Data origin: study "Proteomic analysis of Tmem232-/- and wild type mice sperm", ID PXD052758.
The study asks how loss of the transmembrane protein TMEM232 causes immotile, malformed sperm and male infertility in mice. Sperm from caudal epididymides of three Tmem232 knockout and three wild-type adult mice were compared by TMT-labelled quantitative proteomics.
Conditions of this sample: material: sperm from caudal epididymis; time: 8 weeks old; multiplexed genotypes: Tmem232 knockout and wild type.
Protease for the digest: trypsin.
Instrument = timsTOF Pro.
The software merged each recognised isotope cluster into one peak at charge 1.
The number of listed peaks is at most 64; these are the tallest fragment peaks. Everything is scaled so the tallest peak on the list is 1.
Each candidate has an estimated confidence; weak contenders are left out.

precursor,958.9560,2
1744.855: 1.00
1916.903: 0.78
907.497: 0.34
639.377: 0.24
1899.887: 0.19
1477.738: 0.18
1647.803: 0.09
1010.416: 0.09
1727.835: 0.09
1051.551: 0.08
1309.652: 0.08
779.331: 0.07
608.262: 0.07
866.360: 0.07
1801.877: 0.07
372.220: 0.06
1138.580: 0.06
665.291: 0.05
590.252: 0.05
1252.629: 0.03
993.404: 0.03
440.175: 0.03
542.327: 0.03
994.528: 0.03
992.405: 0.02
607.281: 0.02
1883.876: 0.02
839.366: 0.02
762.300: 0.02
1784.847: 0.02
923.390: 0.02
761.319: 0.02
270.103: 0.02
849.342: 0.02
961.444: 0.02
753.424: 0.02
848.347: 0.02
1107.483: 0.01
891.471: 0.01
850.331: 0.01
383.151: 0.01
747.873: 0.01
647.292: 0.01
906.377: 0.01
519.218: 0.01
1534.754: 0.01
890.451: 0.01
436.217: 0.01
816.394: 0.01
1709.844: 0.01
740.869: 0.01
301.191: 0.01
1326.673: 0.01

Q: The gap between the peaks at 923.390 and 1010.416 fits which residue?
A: The gap comes to 87.026. The residue that fits is serine (S), residue mass 87.032.

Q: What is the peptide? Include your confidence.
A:
#1 DGPP(+15.99)GPAGNSGSPGNPGIAGPK, 0.90

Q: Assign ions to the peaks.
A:
- 301.19: y3
- 372.22: y4
- 383.15: b4
- 436.22: int. PP(+15.99)GPA
- 440.18: b5
- 519.22: b6-H2O
- 542.33: y6
- 590.25: b7-H2O
- 608.26: b7
- 639.38: y7
- 665.29: b8
- 753.42: y8
- 761.32: b9-H2O
- 762.30: b9-NH3
- 779.33: b9
- 848.35: b10-H2O
- 849.34: b10-NH3
- 866.36: b10
- 907.50: y10
- 923.39: b11
- 992.41: b12-H2O
- 994.53: y11
- 1010.42: b12
- 1051.55: y12
- 1107.48: b13
- 1138.58: y13
- 1252.63: y14
- 1309.65: y15
- 1477.74: y17
- 1534.75: y18
- 1647.80: y19
- 1727.84: y20-NH3
- 1744.86: y20
- 1784.85: y21-NH3
- 1801.88: y21
- 1916.90: parent

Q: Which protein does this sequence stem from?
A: Collagen alpha-1(III) chain (Col3a1, P08121), residues 901 to 922.

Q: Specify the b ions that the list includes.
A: b4, b5, b7, b8, b9, b10, b11, b12 and b13.

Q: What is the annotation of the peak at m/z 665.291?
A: That's b8 at m/z 665.291, in other words the first 8 residues (DGPPGPAG), charge 1+.